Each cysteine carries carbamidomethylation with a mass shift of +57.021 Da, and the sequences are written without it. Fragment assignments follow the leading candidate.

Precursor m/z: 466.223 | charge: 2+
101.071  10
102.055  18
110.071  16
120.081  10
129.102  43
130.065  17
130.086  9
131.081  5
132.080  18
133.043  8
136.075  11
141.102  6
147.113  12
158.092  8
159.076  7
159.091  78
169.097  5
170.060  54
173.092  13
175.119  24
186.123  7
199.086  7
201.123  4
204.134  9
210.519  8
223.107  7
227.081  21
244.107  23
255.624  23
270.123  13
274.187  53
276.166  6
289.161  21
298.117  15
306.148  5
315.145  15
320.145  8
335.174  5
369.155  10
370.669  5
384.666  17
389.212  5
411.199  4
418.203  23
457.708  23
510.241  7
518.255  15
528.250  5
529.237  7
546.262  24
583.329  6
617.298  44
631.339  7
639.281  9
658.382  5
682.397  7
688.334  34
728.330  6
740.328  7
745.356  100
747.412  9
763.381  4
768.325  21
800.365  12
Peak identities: 175.12: y1 +R, 289.16: y3 +GG, 418.20: y4 +E, 546.26: y5 +Q, 617.30: y6 +A, 688.33: y7 +A, 745.36: y8 +G, 244.11: b2 +WG, 315.15: b3 +A, 158.09: y1-NH3, 528.25: y5-H2O, 529.24: y5-NH3, 728.33: y8-NH3, 457.71: p-NH3 2+, 101.07: imm Q, 102.06: imm E, 159.09: imm W
Shortlist:
1) WGAAQEGGR [near certain]
Mods: none; Theoretical neutral mass: 930.4308 Da; Intensity explained: 45%; Bonds covered: 7 of 8; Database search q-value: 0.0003; Source protein: 3-ketoacyl-CoA thiolase, mitochondrial-like (LOC116307168, A0A6P8J7X2)

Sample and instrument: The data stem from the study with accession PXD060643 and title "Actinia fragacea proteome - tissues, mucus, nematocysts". This sample is of Actinia fragacea origin. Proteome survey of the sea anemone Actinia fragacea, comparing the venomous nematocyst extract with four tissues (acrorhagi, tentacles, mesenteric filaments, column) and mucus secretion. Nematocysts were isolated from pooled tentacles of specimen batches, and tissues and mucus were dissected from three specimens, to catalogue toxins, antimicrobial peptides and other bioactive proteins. Conditions of this sample: material: nematocysts; extract: SDT buffer protein extract, trypsin digest. Cleaved with trypsin. Spectrometer: Q Exactive HF.